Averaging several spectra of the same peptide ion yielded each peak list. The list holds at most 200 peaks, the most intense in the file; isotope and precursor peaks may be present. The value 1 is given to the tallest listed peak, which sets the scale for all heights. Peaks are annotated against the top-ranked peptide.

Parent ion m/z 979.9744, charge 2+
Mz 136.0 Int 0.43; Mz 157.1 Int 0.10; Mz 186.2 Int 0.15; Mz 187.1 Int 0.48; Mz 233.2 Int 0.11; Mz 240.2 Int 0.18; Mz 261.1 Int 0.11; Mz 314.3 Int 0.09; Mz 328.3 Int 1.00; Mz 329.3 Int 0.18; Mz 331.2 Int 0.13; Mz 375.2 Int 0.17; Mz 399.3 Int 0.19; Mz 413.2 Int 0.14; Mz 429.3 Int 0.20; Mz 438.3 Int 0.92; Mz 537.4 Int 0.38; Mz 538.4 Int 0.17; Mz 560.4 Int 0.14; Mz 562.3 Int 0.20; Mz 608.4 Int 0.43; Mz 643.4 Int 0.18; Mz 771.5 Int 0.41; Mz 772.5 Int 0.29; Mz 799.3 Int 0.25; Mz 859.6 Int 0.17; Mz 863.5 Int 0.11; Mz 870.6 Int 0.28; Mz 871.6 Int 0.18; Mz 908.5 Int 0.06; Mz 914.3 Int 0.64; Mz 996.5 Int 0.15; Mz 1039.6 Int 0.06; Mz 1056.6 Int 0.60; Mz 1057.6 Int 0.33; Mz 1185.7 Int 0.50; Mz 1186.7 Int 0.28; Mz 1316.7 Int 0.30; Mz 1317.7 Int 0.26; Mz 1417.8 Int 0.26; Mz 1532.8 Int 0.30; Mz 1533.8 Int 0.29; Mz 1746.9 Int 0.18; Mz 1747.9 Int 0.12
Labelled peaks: 438.3 y_3, 537.4 y_4, 608.4 y_5, 771.5 y_6, 870.6 y_7, 1056.6 y_9, 1185.7 y_10, 1316.7 y_11, 1417.8 y_12, 1532.8 y_13, 1746.9 y_15, 328.3 b_3, 643.4 b_6, 1039.6 y_9-NH3, 399.3 a_4, 136.0 immonium Y, 538.4 y_4 iso1, 871.6 y_7 iso1, 1057.6 y_9 iso1, 1186.7 y_10 iso1, 1317.7 y_11 iso1, 1533.8 y_13 iso1, 1747.9 y_15 iso1
Call: IVDVDTMEGEVYAVYQK - very strong, 99%
PTMs: none | Elemental formula: C87H135N19O30S | Residues whose order the peaks leave open: I1-V2, G9-E10, Y15-K17

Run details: The specimen is from Zea mays. Dissociation method: HCD. Fragments were measured at unit resolution, so match them within 0.5 m/z.